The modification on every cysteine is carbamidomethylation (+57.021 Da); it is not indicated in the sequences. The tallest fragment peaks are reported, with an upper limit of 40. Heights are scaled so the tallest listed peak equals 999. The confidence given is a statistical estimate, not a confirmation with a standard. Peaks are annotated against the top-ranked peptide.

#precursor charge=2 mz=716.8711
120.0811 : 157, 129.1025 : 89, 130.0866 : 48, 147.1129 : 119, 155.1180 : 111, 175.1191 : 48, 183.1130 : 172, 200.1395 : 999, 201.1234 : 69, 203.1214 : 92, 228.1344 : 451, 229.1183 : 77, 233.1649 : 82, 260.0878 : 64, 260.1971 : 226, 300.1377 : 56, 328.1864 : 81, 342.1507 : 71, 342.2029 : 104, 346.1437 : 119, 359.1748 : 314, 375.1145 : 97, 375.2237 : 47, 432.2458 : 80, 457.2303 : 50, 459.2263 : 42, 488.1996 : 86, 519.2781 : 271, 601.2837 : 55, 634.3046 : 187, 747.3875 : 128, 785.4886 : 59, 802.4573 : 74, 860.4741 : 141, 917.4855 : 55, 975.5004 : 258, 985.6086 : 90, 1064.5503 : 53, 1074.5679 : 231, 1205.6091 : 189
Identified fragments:
y1+ +K: 147.1129
y2+ +I: 260.1971
y3+ +D: 375.2237
y4+ +G: 432.2458
y5+ +S: 519.2781
y6+ +D: 634.3046
y7+ +L: 747.3875
y8+ +L: 860.4741
y9+ +D: 975.5004
y10+ +V: 1074.5679
y11+ +M: 1205.6091
b2+ +NL: 228.1344
b3+ +M: 359.1748
y1-H2O+: 129.1025
y1-NH3+: 130.0866
b3-NH3+: 342.1507
a2+: 200.1395
DL-CO internal: 201.1234
DL internal: 229.1183
DSG internal: 260.0878
VDL internal: 328.1864
DLL internal: 342.2029
MVD internal: 346.1437
DSGD internal: 375.1145
DLLD internal: 457.2303
LMVD internal: 459.2263
Suggested sequence: NLMVDLLDSGDIK
Match confidence: confident
Modifications: none
Monoisotopic mass: 1431.7279 Da
Precursor neutral mass: 1431.728 Da

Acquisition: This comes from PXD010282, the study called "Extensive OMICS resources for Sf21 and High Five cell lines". The study covers Spodoptera frugiperda and Trichoplusia ni. The sample: strain: Sf21; material: cells; extract: tryptic peptides, high pH reversed-phase prefractionated; method: MaxQuant Andromeda peak list, HCD FTMS. The enzyme used for digestion was trypsin. The software merged each recognised isotope cluster into one peak at charge 1.